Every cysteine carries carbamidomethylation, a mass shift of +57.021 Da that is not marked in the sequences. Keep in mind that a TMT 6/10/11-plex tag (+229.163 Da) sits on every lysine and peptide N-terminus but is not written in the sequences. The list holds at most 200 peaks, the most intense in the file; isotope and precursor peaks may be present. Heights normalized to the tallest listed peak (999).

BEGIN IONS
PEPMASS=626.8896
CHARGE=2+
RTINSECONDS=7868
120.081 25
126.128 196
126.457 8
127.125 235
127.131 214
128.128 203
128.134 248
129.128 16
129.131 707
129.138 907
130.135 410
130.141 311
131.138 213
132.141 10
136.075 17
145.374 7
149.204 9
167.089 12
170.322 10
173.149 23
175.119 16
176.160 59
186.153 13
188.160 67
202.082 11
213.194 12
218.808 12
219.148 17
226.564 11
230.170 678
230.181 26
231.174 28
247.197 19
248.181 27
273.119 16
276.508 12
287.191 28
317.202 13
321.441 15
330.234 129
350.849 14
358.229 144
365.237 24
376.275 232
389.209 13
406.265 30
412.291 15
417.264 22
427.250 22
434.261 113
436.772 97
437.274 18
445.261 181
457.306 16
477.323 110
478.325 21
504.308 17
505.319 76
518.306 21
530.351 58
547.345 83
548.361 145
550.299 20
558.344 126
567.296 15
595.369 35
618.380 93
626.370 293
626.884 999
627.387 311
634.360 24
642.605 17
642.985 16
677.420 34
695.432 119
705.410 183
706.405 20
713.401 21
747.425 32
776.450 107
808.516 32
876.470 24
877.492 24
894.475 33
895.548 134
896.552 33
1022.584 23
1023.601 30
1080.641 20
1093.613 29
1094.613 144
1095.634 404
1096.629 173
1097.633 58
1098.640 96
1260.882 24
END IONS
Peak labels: imm(F) = 120.081 | reporter ion = 126.128 | reporter ion = 127.125 | reporter ion = 127.131 | reporter ion = 128.128 | reporter ion = 128.134 | reporter ion = 129.128 | reporter ion = 129.131 | reporter ion = 129.138 | reporter ion = 130.135 | reporter ion = 130.141 | reporter ion = 131.138 | reporter ion iso1 = 132.141 | intact tag = 230.170 | intact tag iso1 = 231.174 | a1 = 330.234 | b1 = 358.229 | y1 = 376.275 | a2 = 417.264 | b2-H2O = 427.250 | b2 = 445.261 | y2 = 477.323 | y2 iso1 = 478.325 | a3 = 530.351 | y3 = 548.361 | b3 = 558.344 | precursor-NH3^2 = 618.380 | precursor^2 = 626.884 | precursor^2 iso1 = 627.387 | y4-H2O = 677.420 | y4 = 695.432 | b4 = 705.410 | b5 = 776.450 | y5 = 808.516 | b6 = 877.492 | y6 = 895.548 | y6 iso1 = 896.552
Sequence: QSLFATK
Confidence: secure, 99%
Molecular formula: C52[13C]8H99N11[15N]2O15
Precursor mass error: +4.3 ppm
Intensity explained: 75%
Species: Homo sapiens

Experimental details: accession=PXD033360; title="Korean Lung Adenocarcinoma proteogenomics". organism=Homo sapiens. Experimental condition: material: lung tissue; clinical group: never-smoker lung adenocarcinoma without EGFR or ALK alteration; extract: tryptic peptides, high-pH reversed-phase fraction, global proteome; fraction: 22. Proteolysis: trypsin. Recorded with HCD fragmentation (instrument: Q Exactive).